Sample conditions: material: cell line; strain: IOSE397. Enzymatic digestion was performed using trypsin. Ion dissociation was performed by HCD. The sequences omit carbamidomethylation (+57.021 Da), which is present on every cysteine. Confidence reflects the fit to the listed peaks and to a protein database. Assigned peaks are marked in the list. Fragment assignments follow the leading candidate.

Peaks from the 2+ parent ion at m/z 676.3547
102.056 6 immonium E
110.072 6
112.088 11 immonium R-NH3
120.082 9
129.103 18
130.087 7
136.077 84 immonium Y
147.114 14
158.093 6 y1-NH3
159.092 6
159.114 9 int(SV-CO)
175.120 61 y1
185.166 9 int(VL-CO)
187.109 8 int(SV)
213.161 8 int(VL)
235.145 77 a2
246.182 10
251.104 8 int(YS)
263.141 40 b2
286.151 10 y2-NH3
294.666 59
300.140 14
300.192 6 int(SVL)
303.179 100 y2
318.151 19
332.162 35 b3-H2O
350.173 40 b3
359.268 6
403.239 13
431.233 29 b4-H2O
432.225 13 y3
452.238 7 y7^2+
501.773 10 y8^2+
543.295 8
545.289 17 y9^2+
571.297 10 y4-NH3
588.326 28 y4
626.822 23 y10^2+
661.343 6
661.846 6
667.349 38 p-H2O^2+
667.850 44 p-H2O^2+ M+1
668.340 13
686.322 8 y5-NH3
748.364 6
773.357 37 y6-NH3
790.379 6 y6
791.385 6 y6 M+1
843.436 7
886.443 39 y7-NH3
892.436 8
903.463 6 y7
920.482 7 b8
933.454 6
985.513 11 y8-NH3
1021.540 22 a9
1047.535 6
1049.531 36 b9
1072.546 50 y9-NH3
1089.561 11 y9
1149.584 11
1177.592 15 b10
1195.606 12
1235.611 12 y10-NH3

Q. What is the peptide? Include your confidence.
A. VYSVLSDREQR
Match confidence: 99%

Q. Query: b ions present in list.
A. b2, b3, b8, b9 and b10.

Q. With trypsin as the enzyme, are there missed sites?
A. The chain stayed uncut after R8, which makes 1.

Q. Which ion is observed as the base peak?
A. The identity of the m/z 303.179 peak is y2: the last 2 residues (QR), charge 1+.

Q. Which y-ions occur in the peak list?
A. y1, y2, y3, y4, y6, y7, y8, y9 and y10.